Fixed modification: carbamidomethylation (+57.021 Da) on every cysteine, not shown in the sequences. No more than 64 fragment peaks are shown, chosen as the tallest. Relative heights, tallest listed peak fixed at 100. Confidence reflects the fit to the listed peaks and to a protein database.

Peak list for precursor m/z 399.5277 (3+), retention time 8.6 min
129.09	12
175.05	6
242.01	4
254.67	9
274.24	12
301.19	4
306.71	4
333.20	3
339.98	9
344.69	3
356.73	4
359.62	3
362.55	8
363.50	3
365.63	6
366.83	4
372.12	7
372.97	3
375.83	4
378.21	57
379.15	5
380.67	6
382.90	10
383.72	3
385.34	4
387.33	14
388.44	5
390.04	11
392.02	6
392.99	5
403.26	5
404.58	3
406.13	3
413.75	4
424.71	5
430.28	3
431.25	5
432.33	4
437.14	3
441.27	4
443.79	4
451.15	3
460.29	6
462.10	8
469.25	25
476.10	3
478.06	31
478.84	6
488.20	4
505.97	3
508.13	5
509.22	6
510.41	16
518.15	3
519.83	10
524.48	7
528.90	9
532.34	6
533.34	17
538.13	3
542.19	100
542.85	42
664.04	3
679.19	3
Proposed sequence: IKEM(ox)M(ox)EEVR
Certainty: very high, 99%
Other contenders: none in contention
Elemental formula: C48H85N13O18S2; Calculated mass: 1195.5577 Da; Precursor error: +3.0 ppm; Matched intensity: 35%; Backbone bonds with an ion: 7 of 8; Protein's organism: Trichococcus patagoniensis; Measured neutral mass: 1195.561 Da
Peaks accounted for:
* 542.19 = y8 2+
* 478.06 = y7 2+
* 469.25 = y7-H2O 2+
* 533.34 = y8-H2O 2+
* 274.24 = y2
* 339.98 = y5 2+
* 532.34 = y4
* 175.05 = y1
* 403.26 = y3

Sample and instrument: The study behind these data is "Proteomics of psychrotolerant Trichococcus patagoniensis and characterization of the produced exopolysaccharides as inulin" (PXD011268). Sample origin: Trichococcus patagoniensis. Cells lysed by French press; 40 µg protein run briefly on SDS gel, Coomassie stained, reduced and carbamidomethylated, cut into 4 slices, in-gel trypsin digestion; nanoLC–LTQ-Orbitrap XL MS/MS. Conditions of this sample: strain: DSM 18806T; material: cells; treatment: growth at 30 °C; extract: French press lysate, in-gel tryptic digest; fraction: gel slice b. enzyme=trypsin. For these spectra the fragmentation method was CID. MS2 resolution: low (0.5 m/z tolerance).